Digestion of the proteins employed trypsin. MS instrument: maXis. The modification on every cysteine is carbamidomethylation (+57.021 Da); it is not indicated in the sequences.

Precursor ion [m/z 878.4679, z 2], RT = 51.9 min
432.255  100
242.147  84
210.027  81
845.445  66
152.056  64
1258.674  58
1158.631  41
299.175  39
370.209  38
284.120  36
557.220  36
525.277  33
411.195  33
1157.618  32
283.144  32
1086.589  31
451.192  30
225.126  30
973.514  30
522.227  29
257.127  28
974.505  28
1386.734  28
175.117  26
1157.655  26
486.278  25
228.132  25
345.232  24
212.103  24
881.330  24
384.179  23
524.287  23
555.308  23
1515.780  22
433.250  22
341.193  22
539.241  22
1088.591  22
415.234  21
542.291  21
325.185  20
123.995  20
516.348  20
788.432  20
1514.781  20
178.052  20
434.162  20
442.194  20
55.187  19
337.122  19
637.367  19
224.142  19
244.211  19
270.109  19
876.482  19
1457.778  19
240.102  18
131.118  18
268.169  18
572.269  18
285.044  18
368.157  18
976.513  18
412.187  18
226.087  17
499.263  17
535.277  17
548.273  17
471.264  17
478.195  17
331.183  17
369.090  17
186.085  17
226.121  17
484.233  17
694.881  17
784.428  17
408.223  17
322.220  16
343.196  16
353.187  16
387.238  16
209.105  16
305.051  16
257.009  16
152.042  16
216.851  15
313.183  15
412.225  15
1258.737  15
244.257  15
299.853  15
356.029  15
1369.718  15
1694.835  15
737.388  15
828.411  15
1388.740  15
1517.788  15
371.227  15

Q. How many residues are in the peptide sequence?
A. 17 amino acid residues.

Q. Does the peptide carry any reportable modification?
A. No.

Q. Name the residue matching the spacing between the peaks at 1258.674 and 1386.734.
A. Observed 128.060, residue mass 128.059, matched to glutamine (Q).

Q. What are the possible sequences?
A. LQGAQTALQGQLDSAVR
ID confidence: 99%
Also possible: none found

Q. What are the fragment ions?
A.
m/z 175.12: y_1
m/z 224.14: b_2-H2O
m/z 225.13: b_2-NH3
m/z 242.15: b_2
m/z 299.18: b_3
m/z 353.19: b_4-NH3
m/z 370.21: b_4
m/z 415.23: y_4-NH3
m/z 432.26: y_4
m/z 535.28: y_10-NH3++
m/z 788.43: y_7
m/z 828.41: y_8-NH3
m/z 845.45: y_8
m/z 973.51: y_9
m/z 1086.59: y_10
m/z 1157.62: y_11
m/z 1158.63: y_11 iso1
m/z 1258.67: y_12
m/z 1369.72: y_13-NH3
m/z 1386.73: y_13
m/z 1457.78: y_14
m/z 1514.78: y_15
m/z 1515.78: y_15 iso1

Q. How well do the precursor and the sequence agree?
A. The expected m/z is 878.4710, making the error -3.6 ppm.

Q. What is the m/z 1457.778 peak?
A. Ion: y_14. m/z: 1457.778. Corresponds to the last 14 residues (AQTALQGQLDSAVR), charge 1+.